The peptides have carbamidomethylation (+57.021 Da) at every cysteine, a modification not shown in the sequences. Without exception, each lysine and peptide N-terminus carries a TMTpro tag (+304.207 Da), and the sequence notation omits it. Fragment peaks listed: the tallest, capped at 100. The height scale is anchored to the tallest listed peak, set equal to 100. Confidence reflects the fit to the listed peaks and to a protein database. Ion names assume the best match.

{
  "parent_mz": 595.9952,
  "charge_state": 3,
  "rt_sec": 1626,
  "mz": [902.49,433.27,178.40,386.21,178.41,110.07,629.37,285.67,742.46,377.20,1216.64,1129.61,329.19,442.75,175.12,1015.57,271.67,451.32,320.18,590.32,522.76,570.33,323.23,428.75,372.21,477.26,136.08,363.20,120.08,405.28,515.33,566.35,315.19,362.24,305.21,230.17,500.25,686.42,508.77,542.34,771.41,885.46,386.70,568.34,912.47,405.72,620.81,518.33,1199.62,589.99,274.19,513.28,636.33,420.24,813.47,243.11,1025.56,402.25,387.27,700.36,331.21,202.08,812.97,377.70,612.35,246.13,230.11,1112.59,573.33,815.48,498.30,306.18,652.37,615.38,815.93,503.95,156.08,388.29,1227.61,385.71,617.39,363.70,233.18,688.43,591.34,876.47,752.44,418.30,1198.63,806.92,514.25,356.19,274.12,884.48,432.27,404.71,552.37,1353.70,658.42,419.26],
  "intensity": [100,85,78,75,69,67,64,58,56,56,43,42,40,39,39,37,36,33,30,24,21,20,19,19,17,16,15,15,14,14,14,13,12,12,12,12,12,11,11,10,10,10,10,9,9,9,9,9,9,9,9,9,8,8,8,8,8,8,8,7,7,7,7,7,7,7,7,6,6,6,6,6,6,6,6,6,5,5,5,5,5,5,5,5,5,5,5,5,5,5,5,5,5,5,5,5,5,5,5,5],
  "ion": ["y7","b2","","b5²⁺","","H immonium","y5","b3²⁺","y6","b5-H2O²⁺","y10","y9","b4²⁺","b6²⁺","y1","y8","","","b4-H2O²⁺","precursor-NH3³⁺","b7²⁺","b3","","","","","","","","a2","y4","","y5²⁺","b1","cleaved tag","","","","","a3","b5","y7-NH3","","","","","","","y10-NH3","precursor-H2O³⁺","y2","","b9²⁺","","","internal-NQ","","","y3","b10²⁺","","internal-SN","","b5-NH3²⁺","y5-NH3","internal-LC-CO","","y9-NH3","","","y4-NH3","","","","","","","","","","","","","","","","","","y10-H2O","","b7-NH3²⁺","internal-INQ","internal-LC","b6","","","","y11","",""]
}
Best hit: GAHSNLCINQLVR
Probability correct: 0.99
PTMs: only the fixed ones | Molecular formula: C69[13C]7H129N23[15N]2O22S | Calculated monoisotopic mass: 1784.9640 Da | Precursor error: -0.1 ppm | Share of listed intensity explained: 64% | Backbone bonds with an ion: 12 of 12 | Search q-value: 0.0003 | Species: Homo sapiens | Precursor neutral mass: 1784.964 Da | Cleavage: one end was not made by the enzyme

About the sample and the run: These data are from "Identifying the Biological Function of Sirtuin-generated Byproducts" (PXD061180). Sample species: Homo sapiens. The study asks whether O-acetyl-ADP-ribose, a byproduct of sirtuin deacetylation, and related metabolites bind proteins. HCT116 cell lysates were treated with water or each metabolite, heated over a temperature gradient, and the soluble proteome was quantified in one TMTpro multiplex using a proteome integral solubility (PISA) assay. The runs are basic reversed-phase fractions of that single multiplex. The sample: strain: HCT116; material: cell lysate; extract: soluble fraction after 48-58 °C heat gradient; multiplexed treatments: water control, O-acetyl-ADP-ribose, ADP-ribose, nicotinamide, NAD, AMP (1 mM each). Protease used: trypsin. Instrument: Orbitrap Fusion Lumos; fragmentation: HCD.